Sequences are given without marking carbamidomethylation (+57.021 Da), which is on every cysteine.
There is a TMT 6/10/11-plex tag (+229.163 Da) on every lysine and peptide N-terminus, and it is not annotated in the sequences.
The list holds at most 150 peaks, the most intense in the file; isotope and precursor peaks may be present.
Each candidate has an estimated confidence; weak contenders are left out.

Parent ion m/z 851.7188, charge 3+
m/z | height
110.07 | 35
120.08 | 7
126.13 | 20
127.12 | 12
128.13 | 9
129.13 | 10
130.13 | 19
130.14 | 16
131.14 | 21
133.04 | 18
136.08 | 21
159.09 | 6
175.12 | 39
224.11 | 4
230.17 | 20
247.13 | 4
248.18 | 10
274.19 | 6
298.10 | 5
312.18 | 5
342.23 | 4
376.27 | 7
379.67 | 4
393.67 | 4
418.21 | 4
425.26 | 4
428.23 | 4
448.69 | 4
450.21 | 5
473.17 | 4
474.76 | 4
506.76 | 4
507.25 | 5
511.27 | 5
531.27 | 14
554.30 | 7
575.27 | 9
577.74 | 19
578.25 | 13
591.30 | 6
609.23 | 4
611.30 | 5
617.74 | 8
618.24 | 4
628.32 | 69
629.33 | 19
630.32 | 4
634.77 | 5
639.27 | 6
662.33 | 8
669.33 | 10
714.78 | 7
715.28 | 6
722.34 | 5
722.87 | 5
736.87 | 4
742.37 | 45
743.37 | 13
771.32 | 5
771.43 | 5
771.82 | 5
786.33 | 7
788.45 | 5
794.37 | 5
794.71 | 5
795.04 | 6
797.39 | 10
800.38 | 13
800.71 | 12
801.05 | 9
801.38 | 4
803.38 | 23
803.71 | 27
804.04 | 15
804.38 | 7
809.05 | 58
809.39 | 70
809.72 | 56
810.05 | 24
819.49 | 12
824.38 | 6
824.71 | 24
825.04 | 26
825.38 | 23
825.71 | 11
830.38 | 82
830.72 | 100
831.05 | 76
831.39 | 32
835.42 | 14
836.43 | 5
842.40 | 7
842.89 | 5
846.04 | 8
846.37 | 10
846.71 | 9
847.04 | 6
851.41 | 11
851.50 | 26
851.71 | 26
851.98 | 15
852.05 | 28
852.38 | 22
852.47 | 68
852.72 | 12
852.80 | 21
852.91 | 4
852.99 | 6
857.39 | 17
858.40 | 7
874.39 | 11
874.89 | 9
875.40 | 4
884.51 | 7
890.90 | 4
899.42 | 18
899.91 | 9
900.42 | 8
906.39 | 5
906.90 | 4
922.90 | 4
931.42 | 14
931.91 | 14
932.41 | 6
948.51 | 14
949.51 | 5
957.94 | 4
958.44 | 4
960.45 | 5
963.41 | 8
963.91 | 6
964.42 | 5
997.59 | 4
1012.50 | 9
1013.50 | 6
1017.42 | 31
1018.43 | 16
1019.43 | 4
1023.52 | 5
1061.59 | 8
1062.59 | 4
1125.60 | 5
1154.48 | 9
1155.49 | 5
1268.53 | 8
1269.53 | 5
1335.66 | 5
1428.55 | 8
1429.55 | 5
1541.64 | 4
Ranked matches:
- M[Oxidation]M[Oxidation]DFLLLCNHCDNPPCVR, high
Explained intensity: 57% | Cleavages seen: 14 of 17 | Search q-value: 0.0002
Peak assignments:
immonium H: 110.07
immonium F: 120.08
reporter: 126.13
reporter: 127.12
reporter: 128.13
reporter: 129.13
reporter: 130.13
reporter: 130.14
reporter: 131.14
immonium C(cam): 133.04
y1: 175.12
intact tag: 230.17
y2: 274.19
y4: 531.27
b3-64: 575.27
y9^2: 577.74
y9^2 iso1: 578.25
y5-17: 611.30
y5: 628.32
y5 iso1: 629.33
y5 iso2: 630.32
y10^2: 634.77
b3: 639.27
y11^2: 714.78
y11^2 iso1: 715.28
b4-64: 722.34
y6: 742.37
y6 iso1: 743.37
y12^2: 771.32
y12^2 iso1: 771.82
b4: 786.33
prec-64^3: 830.38
prec-64^3 iso1: 830.72
prec-64^3 iso2: 831.05
prec-64^3 iso3: 831.39
b5-64: 835.42
b5-64 iso1: 836.43
prec-17^3: 846.04
prec-17^3 iso1: 846.37
prec-17^3 iso2: 846.71
prec-17^3 iso3: 847.04
prec^3: 851.71
prec^3 iso1: 852.05
prec^3 iso2: 852.38
prec^3 iso3: 852.72
y7: 857.39
y7 iso1: 858.40
b5: 899.42
b5 iso1: 900.42
b12^2: 906.39
b12^2 iso1: 906.90
b6-64: 948.51
b6-64 iso1: 949.51
y15^2: 957.94
y15^2 iso1: 958.44
b13^2: 963.41
b13^2 iso1: 963.91
b13^2 iso2: 964.42
b6: 1012.50
b6 iso1: 1013.50
y8: 1017.42
y8 iso1: 1018.43
y8 iso2: 1019.43
b7-64: 1061.59
b7-64 iso1: 1062.59
b7: 1125.60
y9: 1154.48
y9 iso1: 1155.49
y10: 1268.53
y10 iso1: 1269.53
b9-64: 1335.66
y11: 1428.55
y11 iso1: 1429.55
y12: 1541.64

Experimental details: Taxonomy: Oceanidesulfovibrio marinus. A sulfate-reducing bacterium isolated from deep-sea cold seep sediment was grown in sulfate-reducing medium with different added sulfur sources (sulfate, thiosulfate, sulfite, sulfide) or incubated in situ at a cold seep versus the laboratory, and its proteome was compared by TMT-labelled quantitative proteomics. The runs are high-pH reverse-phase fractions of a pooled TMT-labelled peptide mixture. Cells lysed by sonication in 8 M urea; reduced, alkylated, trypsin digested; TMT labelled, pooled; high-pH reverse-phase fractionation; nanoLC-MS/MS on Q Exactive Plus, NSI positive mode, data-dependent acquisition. Sample conditions: run type: fraction series; strain: CS1; material: cells. The digesting enzyme was trypsin. The instrument in this experiment was Q Exactive Plus; ions were fragmented by HCD.